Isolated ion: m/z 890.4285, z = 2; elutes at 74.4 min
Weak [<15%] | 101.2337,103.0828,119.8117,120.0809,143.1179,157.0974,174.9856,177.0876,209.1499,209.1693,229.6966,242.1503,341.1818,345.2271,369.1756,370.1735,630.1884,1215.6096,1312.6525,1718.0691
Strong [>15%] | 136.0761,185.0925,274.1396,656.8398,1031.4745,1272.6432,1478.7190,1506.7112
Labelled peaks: y(2) (177.0876), y(3) (274.1396), b(8) (1031.4745), b(10) (1272.6432), b(12) (1506.7112), a(12) (1478.7190), internal PS-CO (157.0974), internal PS (185.0925), internal LQ (242.1503), immonium F (120.0809), immonium Y (136.0761)
Match: [Acetyl]-ENDFDRLVLQYAPSA - 0.35

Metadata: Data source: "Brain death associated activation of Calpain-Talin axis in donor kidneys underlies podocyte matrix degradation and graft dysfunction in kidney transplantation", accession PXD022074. The sample material stems from Homo sapiens. Experimental condition: run type: fraction series; material: kidney cortex biopsy, pooled; fraction: gel slice 17. Cleavage enzyme: trypsin. The instrument was Q Exactive HF.